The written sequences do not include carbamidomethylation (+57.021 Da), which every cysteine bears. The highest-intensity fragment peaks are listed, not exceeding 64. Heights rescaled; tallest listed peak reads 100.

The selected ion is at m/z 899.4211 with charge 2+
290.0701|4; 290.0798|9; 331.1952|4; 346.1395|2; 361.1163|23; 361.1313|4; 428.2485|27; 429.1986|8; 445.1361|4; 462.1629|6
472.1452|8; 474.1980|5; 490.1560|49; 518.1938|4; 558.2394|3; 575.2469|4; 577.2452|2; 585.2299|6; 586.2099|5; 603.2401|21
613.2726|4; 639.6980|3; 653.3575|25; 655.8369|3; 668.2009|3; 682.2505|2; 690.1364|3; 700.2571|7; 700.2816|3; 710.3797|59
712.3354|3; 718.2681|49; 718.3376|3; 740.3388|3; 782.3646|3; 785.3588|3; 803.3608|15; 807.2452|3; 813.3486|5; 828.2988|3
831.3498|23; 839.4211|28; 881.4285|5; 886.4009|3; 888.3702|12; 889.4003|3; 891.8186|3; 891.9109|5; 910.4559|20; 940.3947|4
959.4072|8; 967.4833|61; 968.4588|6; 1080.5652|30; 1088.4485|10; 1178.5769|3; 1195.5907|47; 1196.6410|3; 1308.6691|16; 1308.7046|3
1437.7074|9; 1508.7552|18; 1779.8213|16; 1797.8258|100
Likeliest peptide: CEAELDLGAEGPQPSPK
Confidence: confident, 99%
Modified residues: only the fixed ones
Elemental formula: C75H120N20O29S
Explained intensity: 84%
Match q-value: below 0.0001
Protein match: Intercellular adhesion molecule 1 isoform X5 (si:ch211-66e2.3, A0A6P6NML4)
Protein positions: 194-210
Identified fragments: prec 1797.83; y10 967.48; y7 710.38; b4 490.16; b6 718.27; y12 1195.59; y11 1080.57; y8 839.42; y4 428.25; y6 653.36; b7 831.35; b3 361.12; b5 603.24; y9 910.46; y15 1508.76; y13 1308.67; a7 803.36; b8 888.37; b10 1088.45; b2 290.08; y14 1437.71; b9 959.41; b4-H2O 472.15; int(AELD) 429.20; b6-H2O 700.26; b5-H2O 585.23; a4 462.16; a5 575.25; y3 331.20

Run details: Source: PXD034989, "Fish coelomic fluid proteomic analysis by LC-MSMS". Protein cleavage by trypsin. Instrument of acquisition: timsTOF Pro.